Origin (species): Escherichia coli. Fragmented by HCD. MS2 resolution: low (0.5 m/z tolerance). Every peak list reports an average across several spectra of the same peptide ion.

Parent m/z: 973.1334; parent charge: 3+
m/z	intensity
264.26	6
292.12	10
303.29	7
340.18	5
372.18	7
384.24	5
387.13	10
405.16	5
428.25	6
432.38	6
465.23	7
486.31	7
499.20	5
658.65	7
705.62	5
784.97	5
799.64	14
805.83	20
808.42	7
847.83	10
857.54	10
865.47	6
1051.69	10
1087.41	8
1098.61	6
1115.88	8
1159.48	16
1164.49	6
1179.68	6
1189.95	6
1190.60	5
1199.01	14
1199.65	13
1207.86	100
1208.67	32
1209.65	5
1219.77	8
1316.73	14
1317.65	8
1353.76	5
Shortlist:
- GMESVPSGGGSQDIIADHQGHQAIIEQR, 99%
Mods: none; Molecular formula: C120H193N39O44S; Protein: Protein TraG (traG, P33790); Species: Escherichia coli
Marked peaks:
ion	m/z
y23²⁺	1207.86
y23³⁺	805.83
y22²⁺	1159.48
y23-H2O²⁺ or y23-NH3²⁺	1199.01
y11	1316.73
y14-H2O²⁺ or y23-H2O³⁺	799.64
y7	857.54
y9	1051.69
b4-H2O	387.13
y11+i	1317.65
y21²⁺	1115.88
y20²⁺	1087.41
y2	303.29
b5-H2O	486.31
y14²⁺	808.42
y10	1179.68
y3	432.38
b4	405.16